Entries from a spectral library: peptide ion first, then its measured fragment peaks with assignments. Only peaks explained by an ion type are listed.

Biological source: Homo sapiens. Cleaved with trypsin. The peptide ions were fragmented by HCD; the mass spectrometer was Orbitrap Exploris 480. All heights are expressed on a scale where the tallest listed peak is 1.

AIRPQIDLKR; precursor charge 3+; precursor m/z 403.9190
[
175.119=1.000 = y1;
513.315=0.304 = y8^2+;
157.133=0.283 = a2;
531.321=0.256 = y4;
566.341=0.248 = b5;
569.854=0.231 = y9^2+;
208.652=0.203 = y3^2+;
416.299=0.200 = y3;
303.213=0.146 = y2;
644.408=0.102 = y5;
794.454=0.101 = b7;
200.140=0.090 = y3-NH3^2+;
158.093=0.085 = y1-NH3
]
Posterior probability: 0.99

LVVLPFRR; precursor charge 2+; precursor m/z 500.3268
[
175.119=1.000 = y1;
213.160=0.961 = b2;
185.165=0.897 = a2;
120.081=0.873 = F immonium;
575.342=0.507 = y4;
787.494=0.316 = y6;
312.228=0.279 = b3;
558.314=0.275 = y4-NH3;
770.467=0.262 = y6-NH3;
394.251=0.239 = y6^2+;
443.784=0.168 = y7^2+;
671.398=0.149 = y5-NH3;
158.093=0.130 = y1-NH3;
344.716=0.107 = y5^2+;
217.134=0.101 = PF-CO internal;
478.284=0.087 = y3;
245.130=0.074 = PF internal
]
Posterior probability: 0.99

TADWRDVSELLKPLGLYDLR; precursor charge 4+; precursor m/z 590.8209
[
946.536=1.000 = y8;
145.097=0.831 = a2;
288.203=0.616 = y2;
173.092=0.277 = b2;
736.400=0.257 = y6;
136.076=0.162 = Y immonium;
175.119=0.155 = y1;
473.772=0.123 = y8^2+;
566.295=0.119 = y4;
849.483=0.114 = y7;
183.149=0.111 = PL-CO internal;
217.082=0.101 = SE internal;
403.230=0.095 = y3;
242.186=0.092 = LK internal;
1074.637=0.084 = y9;
537.820=0.079 = y9^2+;
745.329=0.073 = b6;
268.166=0.071 = PLG internal;
1060.469=0.067 = b9;
211.144=0.060 = PL internal;
330.166=0.059 = SEL internal;
1286.645=0.058 = b11;
659.338=0.057 = PLGLYD internal;
288.118=0.052 = b3;
730.061=0.049 = y18^3+;
679.378=0.048 = y5;
189.087=0.047 = SE-CO internal;
691.720=0.045 = y17^3+;
396.261=0.044 = KPLG internal;
158.093=0.039 = y1-NH3;
381.250=0.034 = PLGL internal
]
Posterior probability: 0.99

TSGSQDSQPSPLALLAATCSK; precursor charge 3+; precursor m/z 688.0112
[
1087.620=1.000 = y11;
580.274=0.878 = y6;
877.475=0.808 = y9;
693.356=0.777 = y7;
129.102=0.557 = y1-H2O;
806.443=0.553 = y8;
791.314=0.544 = b8;
509.242=0.440 = y5;
654.324=0.386 = y20^3+;
773.298=0.351 = b8-H2O;
161.092=0.348 = a2;
189.087=0.250 = b2;
576.224=0.242 = b6;
147.113=0.239 = y1;
438.200=0.231 = y4;
975.407=0.228 = b10;
544.312=0.227 = y11^2+;
957.394=0.218 = b10-H2O;
990.562=0.202 = y10
]
Posterior probability: 0.99

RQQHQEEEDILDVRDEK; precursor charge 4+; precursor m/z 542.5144
[
590.751=1.000 = b9^2+;
129.102=0.555 = y1-H2O;
550.285=0.429 = b4;
147.113=0.386 = y1;
258.144=0.368 = y2-H2O;
323.681=0.367 = y5^2+;
761.375=0.297 = y6;
371.206=0.271 = DVR internal;
130.087=0.255 = y1-NH3;
339.675=0.250 = b5^2+;
404.197=0.235 = b6^2+;
468.716=0.199 = b7^2+;
413.226=0.198 = b3;
533.236=0.192 = b8^2+;
276.155=0.187 = y2;
582.240=0.181 = b9-NH3^2+;
874.464=0.177 = y7;
807.382=0.173 = b6;
646.356=0.153 = y5;
743.376=0.143 = y6-H2O;
631.304=0.141 = b15^3+;
522.292=0.122 = a4;
581.746=0.103 = b9-H2O^2+;
275.647=0.094 = b4^2+;
678.344=0.080 = b5
]
Posterior probability: 0.99